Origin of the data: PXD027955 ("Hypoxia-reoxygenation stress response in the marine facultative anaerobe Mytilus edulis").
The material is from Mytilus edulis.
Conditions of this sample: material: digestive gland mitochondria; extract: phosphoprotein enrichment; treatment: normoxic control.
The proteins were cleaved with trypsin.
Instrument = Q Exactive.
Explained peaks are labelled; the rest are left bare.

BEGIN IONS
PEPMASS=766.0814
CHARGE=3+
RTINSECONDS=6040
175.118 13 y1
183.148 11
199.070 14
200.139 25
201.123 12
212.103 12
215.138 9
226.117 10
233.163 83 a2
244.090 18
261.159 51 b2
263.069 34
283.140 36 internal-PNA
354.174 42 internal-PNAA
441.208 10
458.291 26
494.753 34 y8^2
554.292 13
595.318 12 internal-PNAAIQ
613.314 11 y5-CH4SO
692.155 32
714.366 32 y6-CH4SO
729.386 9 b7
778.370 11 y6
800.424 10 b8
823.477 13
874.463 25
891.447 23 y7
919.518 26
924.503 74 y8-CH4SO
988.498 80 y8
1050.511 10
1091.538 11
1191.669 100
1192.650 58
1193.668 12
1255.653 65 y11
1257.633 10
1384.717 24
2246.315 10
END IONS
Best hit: FLVSPNAAIQPGLPLTAM(+15.99)HFR
Confidence: 90%
Other contenders: none
Chemical formula: C106H166N28O27S
Monoisotopic mass: 2295.2198 Da
Precursor error: +1.1 ppm
Share of listed intensity explained: 53%
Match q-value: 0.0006
Stretches of unproven order: F1-L2, V3-A7, I9-Q10, P11-L13, T16-F20